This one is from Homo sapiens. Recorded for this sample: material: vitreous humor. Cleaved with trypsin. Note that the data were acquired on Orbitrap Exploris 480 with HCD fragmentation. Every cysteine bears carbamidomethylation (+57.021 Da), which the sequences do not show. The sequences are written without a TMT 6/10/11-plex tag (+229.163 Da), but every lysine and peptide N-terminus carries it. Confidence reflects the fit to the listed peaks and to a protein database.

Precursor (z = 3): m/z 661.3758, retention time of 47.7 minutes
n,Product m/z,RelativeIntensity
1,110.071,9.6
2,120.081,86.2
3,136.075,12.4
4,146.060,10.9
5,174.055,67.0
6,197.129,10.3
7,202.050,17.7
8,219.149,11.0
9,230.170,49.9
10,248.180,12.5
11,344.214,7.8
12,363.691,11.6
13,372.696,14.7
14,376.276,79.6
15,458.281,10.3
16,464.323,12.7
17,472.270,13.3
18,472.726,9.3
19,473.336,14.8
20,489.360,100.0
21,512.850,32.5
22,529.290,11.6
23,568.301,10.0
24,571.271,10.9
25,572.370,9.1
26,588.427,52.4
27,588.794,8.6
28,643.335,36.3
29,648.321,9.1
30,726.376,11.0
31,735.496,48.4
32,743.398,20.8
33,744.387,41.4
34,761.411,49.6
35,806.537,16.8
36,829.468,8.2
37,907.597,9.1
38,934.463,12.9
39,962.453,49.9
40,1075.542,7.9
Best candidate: NQGNTW(+31.99)LTAFVLK
Confidence: 90%
Elemental formula: C85[13C]8H146N20[15N]2O25
Calculated monoisotopic mass: 1981.1039 Da
Mass error: +0.9 ppm
Backbone bonds with an ion: 12 of 12
Order not fixed by the main ion series: none
Peak labels:
120.08 → imm. F
230.17 → cleaved tag
344.21 → b1+
376.28 → y1+
472.27 → b2+
489.36 → y2+
529.29 → b3+
588.43 → y3+
643.34 → b4+
726.38 → b5-H2O+
735.50 → y4+
744.39 → b5+
806.54 → y5+
934.46 → a6+
962.45 → b6+
1075.54 → b7+